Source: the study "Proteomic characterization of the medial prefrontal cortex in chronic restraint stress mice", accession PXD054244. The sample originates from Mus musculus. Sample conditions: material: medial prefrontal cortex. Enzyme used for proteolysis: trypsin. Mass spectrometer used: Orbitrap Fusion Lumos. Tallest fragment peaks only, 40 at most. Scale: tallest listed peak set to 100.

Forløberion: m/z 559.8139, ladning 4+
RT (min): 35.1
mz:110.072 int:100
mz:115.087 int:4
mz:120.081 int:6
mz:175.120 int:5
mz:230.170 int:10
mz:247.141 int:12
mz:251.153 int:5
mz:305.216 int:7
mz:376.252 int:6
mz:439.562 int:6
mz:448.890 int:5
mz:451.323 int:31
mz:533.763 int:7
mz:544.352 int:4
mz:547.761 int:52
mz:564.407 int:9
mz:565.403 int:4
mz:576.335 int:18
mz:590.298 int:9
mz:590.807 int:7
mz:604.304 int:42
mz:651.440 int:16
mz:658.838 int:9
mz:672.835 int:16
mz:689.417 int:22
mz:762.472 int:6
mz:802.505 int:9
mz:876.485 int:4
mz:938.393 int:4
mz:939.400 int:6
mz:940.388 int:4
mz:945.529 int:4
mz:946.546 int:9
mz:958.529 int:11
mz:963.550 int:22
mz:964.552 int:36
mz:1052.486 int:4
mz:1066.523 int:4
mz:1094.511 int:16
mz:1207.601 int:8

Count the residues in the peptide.
13 residues.

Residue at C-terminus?
Lysine, i.e. K.

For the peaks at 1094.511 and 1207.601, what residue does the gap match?
The residue mass of leucine or isoleucine (L/I) is 113.084, which matches the gap of 113.090.

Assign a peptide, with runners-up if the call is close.
(tmtpro)-ERDEMEIHLQSLK(tmtpro), secure

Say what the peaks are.
110.072 imm H, 251.153 internal IH, 305.216 cleaved tag, 448.890 b8^3+, 451.323 y1, 547.761 b6^2+, 564.407 y2, 604.304 b7^2+, 651.440 y3, 672.835 b8^2+, 762.472 y4-17, 1066.523 a6, 1094.511 b6, 1207.601 b7